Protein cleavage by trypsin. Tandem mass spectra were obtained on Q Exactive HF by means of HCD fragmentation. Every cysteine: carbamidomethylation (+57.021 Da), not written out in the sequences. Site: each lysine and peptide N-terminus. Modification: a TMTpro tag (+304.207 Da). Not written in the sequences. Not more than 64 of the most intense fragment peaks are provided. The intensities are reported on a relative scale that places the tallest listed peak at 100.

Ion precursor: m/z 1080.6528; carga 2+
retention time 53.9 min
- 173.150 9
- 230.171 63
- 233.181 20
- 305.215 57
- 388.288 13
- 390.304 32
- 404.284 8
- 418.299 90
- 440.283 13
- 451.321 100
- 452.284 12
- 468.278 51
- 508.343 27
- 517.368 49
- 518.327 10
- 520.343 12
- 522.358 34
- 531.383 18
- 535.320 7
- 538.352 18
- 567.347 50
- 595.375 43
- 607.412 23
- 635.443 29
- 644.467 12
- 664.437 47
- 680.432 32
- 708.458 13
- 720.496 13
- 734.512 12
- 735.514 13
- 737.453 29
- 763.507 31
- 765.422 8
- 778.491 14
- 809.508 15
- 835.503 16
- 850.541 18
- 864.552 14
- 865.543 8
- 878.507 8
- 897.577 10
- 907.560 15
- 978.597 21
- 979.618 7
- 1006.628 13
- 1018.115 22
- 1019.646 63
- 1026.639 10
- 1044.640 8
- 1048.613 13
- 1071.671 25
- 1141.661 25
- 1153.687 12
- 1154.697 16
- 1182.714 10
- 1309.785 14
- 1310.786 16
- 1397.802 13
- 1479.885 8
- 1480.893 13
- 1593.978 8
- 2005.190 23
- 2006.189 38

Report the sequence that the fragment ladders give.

The neutral mass calculated from the precursor m/z 1080.6528 and charge 2+ is 2159.291 Da.

Start at 19.018 (water plus a proton) and follow the y series from the C-terminus:
y1 451.321: +432.303 = K(+304.21)
y2 508.343: +57.022 = G
y3 595.375: +87.032 = S
y4 708.458: +113.083 = L/I
y5 809.508: +101.050 = T
y7 1019.646: +210.138 = tentatively L/I + P, order unknown
y8 1182.714: +163.068 = Y
y10 1397.802: +215.088 = tentatively N + T, or Q + S, order unknown
Step from the final y ion to the whole peptide (MH+): 762.50 = an unread stretch

b series, reading in from the N-terminus, initial value a proton (1.007):
b1 418.299: +417.292 = L/I with the terminal +304.21
b2 517.368: +99.069 = V
b3 664.437: +147.069 = F
b4 763.507: +99.070 = V
b5 864.552: +101.045 = T
b6 978.597: +114.045 = N
b7 1141.661: +163.064 = Y

Together the steps give LVFVTNY[gap 210.138]TLSGK, with each open stretch written as its mass. Mass does not tell L from I, so L stands for either.

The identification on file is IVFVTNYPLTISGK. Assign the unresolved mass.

210.138 = PL (calculated 210.137)
Total: 2159.285 Da calculated, 2159.291 Da from the precursor.

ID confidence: 99%
Identified fragments: 305.215 [whole tag], 390.304 [a1], 418.299 [b1], 451.321 [y1], 508.343 [y2], 517.368 [b2], 595.375 [y3], 664.437 [b3], 708.458 [y4], 735.514 [a4], 763.507 [b4], 809.508 [y5], 864.552 [b5], 978.597 [b6], 1019.646 [y7], 1141.661 [b7], 1182.714 [y8], 1397.802 [y10]